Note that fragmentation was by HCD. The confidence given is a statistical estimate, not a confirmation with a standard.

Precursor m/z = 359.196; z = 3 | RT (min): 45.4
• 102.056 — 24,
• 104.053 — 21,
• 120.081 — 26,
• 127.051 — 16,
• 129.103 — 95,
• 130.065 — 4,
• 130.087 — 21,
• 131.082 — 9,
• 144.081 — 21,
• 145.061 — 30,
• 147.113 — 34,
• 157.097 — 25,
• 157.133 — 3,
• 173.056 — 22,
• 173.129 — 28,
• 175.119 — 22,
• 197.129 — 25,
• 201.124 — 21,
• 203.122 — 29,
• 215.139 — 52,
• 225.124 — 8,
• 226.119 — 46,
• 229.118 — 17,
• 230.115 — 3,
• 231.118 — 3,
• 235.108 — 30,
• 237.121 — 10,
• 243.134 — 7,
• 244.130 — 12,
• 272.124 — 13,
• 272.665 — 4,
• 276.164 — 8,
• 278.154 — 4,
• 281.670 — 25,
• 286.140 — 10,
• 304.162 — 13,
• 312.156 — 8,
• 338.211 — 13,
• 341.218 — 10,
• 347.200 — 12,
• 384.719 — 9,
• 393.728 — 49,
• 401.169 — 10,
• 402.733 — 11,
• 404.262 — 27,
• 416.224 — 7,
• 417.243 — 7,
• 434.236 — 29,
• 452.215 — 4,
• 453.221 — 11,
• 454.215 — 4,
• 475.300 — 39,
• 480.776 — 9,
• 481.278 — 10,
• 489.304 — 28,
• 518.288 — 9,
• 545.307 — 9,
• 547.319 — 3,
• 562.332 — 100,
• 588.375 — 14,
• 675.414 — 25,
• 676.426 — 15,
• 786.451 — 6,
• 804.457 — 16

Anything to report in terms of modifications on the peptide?
Yes, it carries deamidation on N1.

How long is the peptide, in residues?
10 residues.

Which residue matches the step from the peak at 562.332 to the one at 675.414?
A difference of 113.082 is observed; it matches leucine or isoleucine (L/I), residue mass 113.084.

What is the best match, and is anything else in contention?
N(+0.98)GVELSATRK (secure)

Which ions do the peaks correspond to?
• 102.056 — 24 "E immonium",
• 104.053 — 21 "none",
• 120.081 — 26 "none",
• 127.051 — 16 "none",
• 129.103 — 95 "y1-H2O",
• 130.065 — 4 "none",
• 130.087 — 21 "y1-NH3",
• 131.082 — 9 "none",
• 144.081 — 21 "none",
• 145.061 — 30 "a2",
• 147.113 — 34 "y1",
• 157.097 — 25 "none",
• 157.133 — 3 "none",
• 173.056 — 22 "b2",
• 173.129 — 28 "none",
• 175.119 — 22 "none",
• 197.129 — 25 "none",
• 201.124 — 21 "none",
• 203.122 — 29 "none",
• 215.139 — 52 "none",
• 225.124 — 8 "none",
• 226.119 — 46 "none",
• 229.118 — 17 "none",
• 230.115 — 3 "none",
• 231.118 — 3 "none",
• 235.108 — 30 "none",
• 237.121 — 10 "none",
• 243.134 — 7 "none",
• 244.130 — 12 "a3",
• 272.124 — 13 "b3",
• 272.665 — 4 "y5-H2O++",
• 276.164 — 8 "none",
• 278.154 — 4 "none",
• 281.670 — 25 "y5++",
• 286.140 — 10 "int GVE",
• 304.162 — 13 "none",
• 312.156 — 8 "none",
• 338.211 — 13 "y6++",
• 341.218 — 10 "none",
• 347.200 — 12 "none",
• 384.719 — 9 "none",
• 393.728 — 49 "y7-H2O++",
• 401.169 — 10 "b4",
• 402.733 — 11 "y7++",
• 404.262 — 27 "y3",
• 416.224 — 7 "int SATR",
• 417.243 — 7 "none",
• 434.236 — 29 "none",
• 452.215 — 4 "none",
• 453.221 — 11 "none",
• 454.215 — 4 "none",
• 475.300 — 39 "y4",
• 480.776 — 9 "y9++",
• 481.278 — 10 "y9++ isotope",
• 489.304 — 28 "none",
• 518.288 — 9 "none",
• 545.307 — 9 "y5-NH3",
• 547.319 — 3 "none",
• 562.332 — 100 "y5",
• 588.375 — 14 "none",
• 675.414 — 25 "y6",
• 676.426 — 15 "none",
• 786.451 — 6 "y7-H2O",
• 804.457 — 16 "y7"

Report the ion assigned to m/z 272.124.
The ion b3 gives the peak at m/z 272.124; it corresponds to the first 3 residues (NGV), charge 1+.